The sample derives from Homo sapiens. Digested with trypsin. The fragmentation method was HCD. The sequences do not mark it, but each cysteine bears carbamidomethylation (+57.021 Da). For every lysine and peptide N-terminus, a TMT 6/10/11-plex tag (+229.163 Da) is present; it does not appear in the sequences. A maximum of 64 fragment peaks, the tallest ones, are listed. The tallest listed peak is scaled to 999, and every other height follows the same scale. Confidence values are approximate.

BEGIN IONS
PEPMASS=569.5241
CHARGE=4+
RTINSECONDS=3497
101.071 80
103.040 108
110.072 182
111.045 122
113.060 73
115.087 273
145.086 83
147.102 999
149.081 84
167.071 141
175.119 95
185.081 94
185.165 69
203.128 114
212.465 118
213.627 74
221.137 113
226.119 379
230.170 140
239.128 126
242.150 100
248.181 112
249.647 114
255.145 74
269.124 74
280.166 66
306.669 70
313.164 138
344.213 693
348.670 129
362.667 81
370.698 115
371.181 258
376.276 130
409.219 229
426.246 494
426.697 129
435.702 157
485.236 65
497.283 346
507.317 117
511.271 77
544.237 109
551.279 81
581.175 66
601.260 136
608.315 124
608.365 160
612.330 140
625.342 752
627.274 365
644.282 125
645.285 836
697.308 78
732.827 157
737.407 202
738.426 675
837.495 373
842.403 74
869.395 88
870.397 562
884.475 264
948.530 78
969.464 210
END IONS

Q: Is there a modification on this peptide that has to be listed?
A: Yes, record phosphorylation on Y8.

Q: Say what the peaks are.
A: 376.276 (y1 +K); 507.317 (y2 +M); 608.365 (y3 +T); 737.407 (y4 +E); 884.475 (y5 +F); 511.271 (y6(2+) +H); 697.308 (y8(2+) +Y(ph)E); 732.827 (y9(2+) +A); 344.213 (b1 +N); 612.330 (b4 +PGN); 101.071 (imm Q); 110.072 (imm H); 230.170 (cleaved tag)

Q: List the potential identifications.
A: NPGNQAAY(ph)EHFETMK (prob. 0.99)

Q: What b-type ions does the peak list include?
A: b1 and b4.

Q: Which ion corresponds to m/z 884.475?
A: At m/z 884.475: y5, corresponding to the last 5 residues (FETMK), charge 1+.

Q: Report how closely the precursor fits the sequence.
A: Taking 569.5209 as the calculated m/z, the error equals +5.6 ppm.